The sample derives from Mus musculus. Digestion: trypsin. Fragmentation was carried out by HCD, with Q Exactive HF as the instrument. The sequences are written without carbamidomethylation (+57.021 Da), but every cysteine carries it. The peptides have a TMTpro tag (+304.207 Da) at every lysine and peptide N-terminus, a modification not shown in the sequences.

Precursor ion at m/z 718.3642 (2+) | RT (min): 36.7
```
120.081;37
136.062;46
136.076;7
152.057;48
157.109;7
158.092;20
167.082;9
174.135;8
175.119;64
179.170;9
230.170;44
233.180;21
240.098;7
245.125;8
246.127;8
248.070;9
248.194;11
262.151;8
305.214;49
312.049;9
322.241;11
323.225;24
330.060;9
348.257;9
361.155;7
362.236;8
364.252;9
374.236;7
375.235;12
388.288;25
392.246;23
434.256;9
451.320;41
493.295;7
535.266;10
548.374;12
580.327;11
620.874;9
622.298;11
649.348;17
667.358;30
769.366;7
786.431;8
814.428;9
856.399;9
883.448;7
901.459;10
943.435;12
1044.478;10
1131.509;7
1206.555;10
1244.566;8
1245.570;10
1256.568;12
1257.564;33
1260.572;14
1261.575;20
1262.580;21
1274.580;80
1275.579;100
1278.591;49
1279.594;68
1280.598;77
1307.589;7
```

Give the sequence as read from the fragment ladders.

Given a precursor m/z of 718.3642 and a charge of 2+, the neutral mass equals 1434.714 Da.

For the y series, read from the C-terminus and start from water plus a proton (19.018):
y1 175.119: +156.101 = R
y2 262.151: +87.032 = S
y3 375.235: +113.084 = L/I
y4 535.266: +160.031 = C(+57.02)
y5 622.298: +87.032 = S
y6 769.366: +147.068 = F
y7 856.399: +87.033 = S
y8 943.435: +87.036 = S
y9 1044.478: +101.043 = T
Beyond the last y ion, up to the whole peptide (MH+): 391.24 = S with the terminal +304.21

b series | from N-terminus | start H+ (1.007):
b1 392.246: +391.239 = S with the terminal +304.21
b2 493.295: +101.049 = T
b3 580.327: +87.032 = S
b4 667.358: +87.031 = S
b5 814.428: +147.070 = F
b6 901.459: +87.031 = S

It matches STSSFSCLSR, which is 1434.710 Da by calculation. Note that the steps do not separate L from I.

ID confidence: very strong
Fragment ions:
120.08,imm F
157.11,y1-H2O
158.09,y1-NH3
175.12,y1
245.13,y2-NH3
262.15,y2
305.21,cleaved tag
361.16,internal-SCL
364.25,a1
375.24,y3
392.25,b1
493.30,b2
535.27,y4
580.33,b3
622.30,y5
649.35,b4-H2O
667.36,b4
769.37,y6
786.43,a5
814.43,b5
856.40,y7
883.45,b6-H2O
901.46,b6
943.44,y8
1044.48,y9